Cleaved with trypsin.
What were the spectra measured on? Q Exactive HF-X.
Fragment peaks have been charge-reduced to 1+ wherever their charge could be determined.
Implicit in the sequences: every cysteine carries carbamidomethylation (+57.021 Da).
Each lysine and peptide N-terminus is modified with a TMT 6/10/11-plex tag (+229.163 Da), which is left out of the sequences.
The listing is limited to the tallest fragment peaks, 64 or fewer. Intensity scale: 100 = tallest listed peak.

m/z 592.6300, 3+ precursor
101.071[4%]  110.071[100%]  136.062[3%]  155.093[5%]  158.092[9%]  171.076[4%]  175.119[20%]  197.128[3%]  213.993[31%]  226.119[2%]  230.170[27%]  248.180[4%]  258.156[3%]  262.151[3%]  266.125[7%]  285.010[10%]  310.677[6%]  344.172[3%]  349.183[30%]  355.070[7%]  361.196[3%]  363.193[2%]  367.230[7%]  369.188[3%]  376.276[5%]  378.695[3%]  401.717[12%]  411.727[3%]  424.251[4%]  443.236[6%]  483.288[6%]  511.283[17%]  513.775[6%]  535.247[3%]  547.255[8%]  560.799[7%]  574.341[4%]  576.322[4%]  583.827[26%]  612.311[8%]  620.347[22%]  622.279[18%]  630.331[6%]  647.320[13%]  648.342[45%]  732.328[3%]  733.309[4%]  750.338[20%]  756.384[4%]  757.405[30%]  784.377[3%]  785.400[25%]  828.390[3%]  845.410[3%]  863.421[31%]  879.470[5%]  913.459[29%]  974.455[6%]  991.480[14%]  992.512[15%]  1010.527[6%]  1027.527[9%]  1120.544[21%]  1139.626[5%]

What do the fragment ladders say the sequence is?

Neutral mass 1774.868 Da (precursor m/z 592.6300, 3+).

The y ladder begins at 19.018 (water plus a proton) and is read from the C-terminus:
y1 175.119: +156.101 = R
y2 262.151: +87.032 = S
y3 349.183: +87.032 = S
y(n) 535.247: +186.064 = a gap that could be W, or A + D, or E + G
y(n) 622.279: +87.032 = S
y(n) 750.338: +128.059 = Q
y(n) 863.421: +113.083 = L/I
y(n) 991.480: +128.059 = Q
From the final y ion to the whole peptide (MH+): 784.40 = a gap of unknown composition

b ions, from the N-terminus, starting at a proton (1.007):
b1 367.230: +366.223 = H with the terminal +229.16
b2 424.251: +57.021 = G
b3 511.283: +87.032 = S
b4 648.342: +137.059 = H
b5 785.400: +137.058 = H
b6 913.459: +128.059 = Q

That gives HGSHHQLQS{186.064}SSR; these steps do not settle the rest. Any L could be I.

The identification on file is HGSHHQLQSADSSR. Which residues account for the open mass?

AD accounts for the 186.064 gap (calc. 186.064).
The peptide's calculated mass is 1774.866 Da.

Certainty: 99%
Fragment ions: 101.07 is imm. Q, 110.07 is imm. H, 158.09 is y1-NH3, 175.12 is y1, 230.17 is intact tag, 262.15 is y2, 266.13 is HQ internal, 349.18 is y3, 367.23 is b1, 424.25 is b2, 483.29 is a3, 511.28 is b3, 513.78 is b7++, 535.25 is y5, 612.31 is b9-H2O++, 620.35 is a4, 622.28 is y6, 630.33 is b4-H2O, 648.34 is b4, 732.33 is y7-H2O, 733.31 is y7-NH3, 750.34 is y7, 757.41 is a5, 785.40 is b5, 845.41 is y8-H2O, 863.42 is y8, 913.46 is b6, 974.46 is y9-NH3, 991.48 is y9